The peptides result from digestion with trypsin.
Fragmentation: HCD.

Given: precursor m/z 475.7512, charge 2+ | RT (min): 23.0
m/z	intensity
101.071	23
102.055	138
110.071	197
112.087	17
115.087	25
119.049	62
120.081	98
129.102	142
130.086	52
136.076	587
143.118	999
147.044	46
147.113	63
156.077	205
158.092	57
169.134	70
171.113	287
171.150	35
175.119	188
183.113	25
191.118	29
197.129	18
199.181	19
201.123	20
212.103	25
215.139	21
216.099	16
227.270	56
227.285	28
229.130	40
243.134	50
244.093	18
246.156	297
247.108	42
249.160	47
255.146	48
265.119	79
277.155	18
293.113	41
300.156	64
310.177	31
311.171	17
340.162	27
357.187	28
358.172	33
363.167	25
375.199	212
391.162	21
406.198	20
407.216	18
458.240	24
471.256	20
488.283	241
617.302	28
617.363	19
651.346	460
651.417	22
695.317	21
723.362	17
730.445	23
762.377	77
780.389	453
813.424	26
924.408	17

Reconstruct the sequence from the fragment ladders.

In neutral form, the 2+ precursor at m/z 475.7512 has a mass of 949.488 Da.

y ions, from the C-terminus, starting at water plus a proton (19.018):
y1 175.119: +156.101 = R
y2 246.156: +71.037 = A
y3 375.199: +129.043 = E
y4 488.283: +113.084 = L/I
y5 651.346: +163.063 = Y
y6 780.389: +129.043 = E
Whole peptide (MH+) minus the last y ion: 170.11 = a gap that may be A + V, or G + L/I (this step gives no order)

b ladder from the N-terminus, baseline proton = 1.007:
b2 171.113: +170.106 = a gap that may be A + V, or G + L/I (this step gives no order)
b3 300.156: +129.043 = E

That gives <gap 170.106>EYLEAR; these steps do not settle the rest. L is written for L/I.

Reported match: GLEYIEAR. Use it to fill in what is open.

170.106 = GL (calculated 170.106)
Calculated mass 949.487 Da; observed 949.488 Da.

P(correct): 99%
Peak identities:
| m/z | ion |
|---|---|
| 143.118 | a2 |
| 136.076 | imm Y |
| 651.346 | y5 |
| 780.389 | y6 |
| 246.156 | y2 |
| 171.113 | b2 |
| 488.283 | y4 |
| 375.199 | y3 |
| 175.119 | y1 |
| 102.055 | imm E |
| 265.119 | internal-EY-CO |
| 762.377 | y6-H2O |
| 300.156 | b3 |
| 158.092 | y1-NH3 |
| 243.134 | internal-LE |
| 249.160 | internal-YI-CO |
| 293.113 | internal-EY |
| 229.130 | y2-NH3 |
| 358.172 | y3-NH3 |
| 357.187 | y3-H2O |
| 215.139 | internal-LE-CO |
| 406.198 | internal-LEY |
| 471.256 | y4-NH3 |
| 277.155 | internal-YI |
| 112.087 | imm R-NH3 |